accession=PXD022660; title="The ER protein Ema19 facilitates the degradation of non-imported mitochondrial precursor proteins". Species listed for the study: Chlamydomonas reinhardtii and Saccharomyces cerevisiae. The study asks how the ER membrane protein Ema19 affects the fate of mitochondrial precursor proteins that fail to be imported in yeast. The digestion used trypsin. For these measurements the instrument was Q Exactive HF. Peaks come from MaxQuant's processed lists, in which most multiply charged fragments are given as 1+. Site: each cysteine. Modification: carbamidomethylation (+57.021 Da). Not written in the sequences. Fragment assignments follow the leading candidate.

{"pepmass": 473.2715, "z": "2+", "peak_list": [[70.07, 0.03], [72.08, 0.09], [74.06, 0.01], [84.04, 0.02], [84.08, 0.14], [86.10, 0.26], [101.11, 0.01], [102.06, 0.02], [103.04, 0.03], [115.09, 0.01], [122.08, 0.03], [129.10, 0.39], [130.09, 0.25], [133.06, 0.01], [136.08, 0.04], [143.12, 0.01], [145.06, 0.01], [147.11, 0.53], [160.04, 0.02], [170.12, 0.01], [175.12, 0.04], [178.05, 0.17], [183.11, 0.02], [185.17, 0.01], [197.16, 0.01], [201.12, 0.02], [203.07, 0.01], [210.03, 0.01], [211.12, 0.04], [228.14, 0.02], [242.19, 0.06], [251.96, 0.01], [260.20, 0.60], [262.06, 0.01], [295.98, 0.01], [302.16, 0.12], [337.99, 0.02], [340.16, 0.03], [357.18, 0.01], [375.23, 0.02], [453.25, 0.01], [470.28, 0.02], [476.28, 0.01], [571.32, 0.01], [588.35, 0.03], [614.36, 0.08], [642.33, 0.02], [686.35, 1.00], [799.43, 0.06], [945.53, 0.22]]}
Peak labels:
74.06	T immonium
84.04	E-H2O immonium
84.08	K-NH3 immonium
86.10	L/I immonium
101.11	K immonium
102.06	E immonium
129.10	y1-H2O
130.09	y1-NH3
147.11	y1
211.12	b2-NH3
228.14	b2
242.19	y2-H2O
260.20	y2
340.16	b3-NH3
357.18	b3
453.25	b4-NH3
470.28	b4
476.28	y4
571.32	b5
686.35	b6
799.43	b7
945.53	parent
Candidate sequences: {"AREITDIK": 0.99}
Modified residues: none
Elemental formula: C40H72N12O14
Calculated mass: 944.5291 Da
Precursor error: -0.7 ppm
Share of listed intensity explained: 80%
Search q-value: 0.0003
Protein: Large ribosomal subunit protein eL38 (RPL38, P49167)
Position in protein: 2-9
Organism: Saccharomyces cerevisiae
Neutral mass: 944.528 Da
Order taken from the database: A1-R2